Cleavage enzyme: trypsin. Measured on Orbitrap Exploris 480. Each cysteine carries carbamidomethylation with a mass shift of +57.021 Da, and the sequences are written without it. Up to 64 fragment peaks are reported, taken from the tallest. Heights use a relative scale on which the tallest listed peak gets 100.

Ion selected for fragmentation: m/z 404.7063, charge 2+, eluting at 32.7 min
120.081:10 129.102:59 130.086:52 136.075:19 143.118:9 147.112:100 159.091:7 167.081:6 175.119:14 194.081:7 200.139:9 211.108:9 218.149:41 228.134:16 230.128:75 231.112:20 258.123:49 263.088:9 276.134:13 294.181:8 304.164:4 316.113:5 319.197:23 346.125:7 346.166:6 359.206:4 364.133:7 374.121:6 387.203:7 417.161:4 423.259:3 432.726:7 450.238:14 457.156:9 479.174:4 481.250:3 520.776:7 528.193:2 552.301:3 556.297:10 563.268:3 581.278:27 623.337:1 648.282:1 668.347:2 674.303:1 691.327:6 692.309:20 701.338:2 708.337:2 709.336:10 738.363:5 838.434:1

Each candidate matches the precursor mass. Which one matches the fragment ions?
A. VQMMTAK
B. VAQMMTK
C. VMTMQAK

Final answer: A, VQMMTAK.

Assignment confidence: very strong, 99%
Peak identities:
* 129.102 = y1-H2O
* 130.086 = y1-NH3
* 147.112 = y1
* 200.139 = a2
* 211.108 = b2-NH3
* 218.149 = y2
* 228.134 = b2
* 263.088 = internal MM
* 319.197 = y3
* 346.125 = internal MMT-H2O
* 346.166 = y6-H2O 2+
* 364.133 = internal MMT
* 450.238 = y4
* 563.268 = y5-H2O
* 581.278 = y5
* 691.327 = y6-H2O
* 692.309 = y6-NH3
* 709.336 = y6